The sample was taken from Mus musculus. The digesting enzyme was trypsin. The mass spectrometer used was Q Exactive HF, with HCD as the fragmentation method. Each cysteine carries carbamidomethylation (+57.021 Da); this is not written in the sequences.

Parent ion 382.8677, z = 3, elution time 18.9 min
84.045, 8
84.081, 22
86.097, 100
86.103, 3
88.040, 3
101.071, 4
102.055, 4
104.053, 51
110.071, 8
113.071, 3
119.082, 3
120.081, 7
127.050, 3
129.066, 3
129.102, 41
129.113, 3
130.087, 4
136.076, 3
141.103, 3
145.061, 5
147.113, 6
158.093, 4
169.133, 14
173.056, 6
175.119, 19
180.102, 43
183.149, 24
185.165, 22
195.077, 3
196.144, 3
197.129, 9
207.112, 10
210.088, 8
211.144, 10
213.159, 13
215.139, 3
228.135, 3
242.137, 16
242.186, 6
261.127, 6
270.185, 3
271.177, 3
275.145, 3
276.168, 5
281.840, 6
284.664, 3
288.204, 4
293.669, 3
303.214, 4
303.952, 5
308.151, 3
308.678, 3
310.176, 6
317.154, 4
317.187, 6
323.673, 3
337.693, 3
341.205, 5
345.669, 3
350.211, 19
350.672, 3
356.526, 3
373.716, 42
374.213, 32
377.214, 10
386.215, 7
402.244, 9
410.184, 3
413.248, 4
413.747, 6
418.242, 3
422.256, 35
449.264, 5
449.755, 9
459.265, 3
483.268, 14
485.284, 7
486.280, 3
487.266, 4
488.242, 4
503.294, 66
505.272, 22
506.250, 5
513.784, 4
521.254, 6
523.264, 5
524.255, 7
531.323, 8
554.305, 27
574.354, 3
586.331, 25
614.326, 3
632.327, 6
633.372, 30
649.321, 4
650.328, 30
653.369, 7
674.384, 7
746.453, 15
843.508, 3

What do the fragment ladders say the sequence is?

The precursor has m/z 382.8677 and charge 3+, which gives a neutral mass of 1145.581 Da.

The y ions, taken from the C-terminus, build up from water plus a proton (19.018):
y1 175.119: +156.101 = R
y2 276.168: +101.049 = T
y3 377.214: +101.046 = T
y4 505.272: +128.058 = Q
y5 633.372: +128.100 = K
y6 746.453: +113.081 = L/I
y7 843.508: +97.055 = P
MH+ minus the last y ion: 303.08 = unidentified residues

Result: <303.08>PLKQTTR, incomplete where a mass is shown. Each L may be isoleucine.

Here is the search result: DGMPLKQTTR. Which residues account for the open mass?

303.08 Da is DGM, whose residues add up to 303.089.
The peptide's calculated mass is 1145.586 Da.

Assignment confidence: almost certain
Annotated peaks: {"imm(Q-NH3)": 84.045, "imm(K-NH3)": 84.081, "imm(L/I)": 86.097, "a1": 88.040, "imm(Q)": 101.071, "imm(M)": 104.053, "imm(R)": 129.113, "a2": 145.061, "y1-NH3": 158.093, "b2": 173.056, "y1": 175.119, "y2": 276.168, "y7(3+)": 281.840, "y5-NH3(2+)": 308.678, "y5(2+)": 317.187, "y3": 377.214, "y7-H2O(2+)": 413.248, "y7-NH3(2+)": 413.747, "y7(2+)": 422.256, "y4-H2O": 487.266, "y4-NH3": 488.242, "y4": 505.272, "y5": 633.372, "y6": 746.453, "y7": 843.508}
Probable co-eluting peptide: IVAPPGGR, 2+, precursor 383.73. Ions: b2 213.159, y4 386.215, y5 483.268, y6 554.305, y7 653.369